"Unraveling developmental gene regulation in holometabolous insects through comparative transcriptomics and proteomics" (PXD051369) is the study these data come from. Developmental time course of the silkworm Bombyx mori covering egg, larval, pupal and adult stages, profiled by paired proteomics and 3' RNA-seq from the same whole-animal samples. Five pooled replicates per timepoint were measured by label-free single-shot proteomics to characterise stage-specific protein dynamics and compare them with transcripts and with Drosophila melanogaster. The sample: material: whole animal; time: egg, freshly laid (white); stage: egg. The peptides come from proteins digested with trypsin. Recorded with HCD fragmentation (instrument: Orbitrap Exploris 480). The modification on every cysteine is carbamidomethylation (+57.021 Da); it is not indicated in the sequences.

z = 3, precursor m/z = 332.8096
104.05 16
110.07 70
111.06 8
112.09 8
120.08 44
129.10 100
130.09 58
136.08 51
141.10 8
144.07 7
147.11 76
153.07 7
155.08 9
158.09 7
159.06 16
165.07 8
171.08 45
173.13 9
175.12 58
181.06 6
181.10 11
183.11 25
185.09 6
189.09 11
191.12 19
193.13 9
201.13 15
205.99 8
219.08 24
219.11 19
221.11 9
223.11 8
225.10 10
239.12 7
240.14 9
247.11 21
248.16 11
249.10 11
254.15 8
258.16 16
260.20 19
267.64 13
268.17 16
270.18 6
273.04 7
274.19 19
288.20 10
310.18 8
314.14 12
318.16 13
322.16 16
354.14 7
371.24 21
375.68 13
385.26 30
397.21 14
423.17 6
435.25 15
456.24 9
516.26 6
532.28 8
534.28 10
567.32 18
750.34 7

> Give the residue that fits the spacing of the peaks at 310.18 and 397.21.
That is a gap of 87.03, so it matches serine (S) (residue mass 87.03).

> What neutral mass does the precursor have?
995.407 Da, found by subtracting 1.00728 from the m/z and multiplying the difference by 3.

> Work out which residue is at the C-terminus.
Lysine (K)

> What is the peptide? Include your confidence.
DMDTHSYK
Match confidence: 99%

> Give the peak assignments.
147.11 = y1+; 310.18 = y2+; 397.21 = y3+; 534.28 = y4+; 267.64 = y4++; 318.16 = y5++; 750.34 = y6+; 375.68 = y6++; 129.10 = y1-H2O+; 130.09 = y1-NH3+; 516.26 = y4-H2O+; 219.08 = a2+; 354.14 = internal DTH; 104.05 = Imm-M; 110.07 = Imm-H; 136.08 = Imm-Y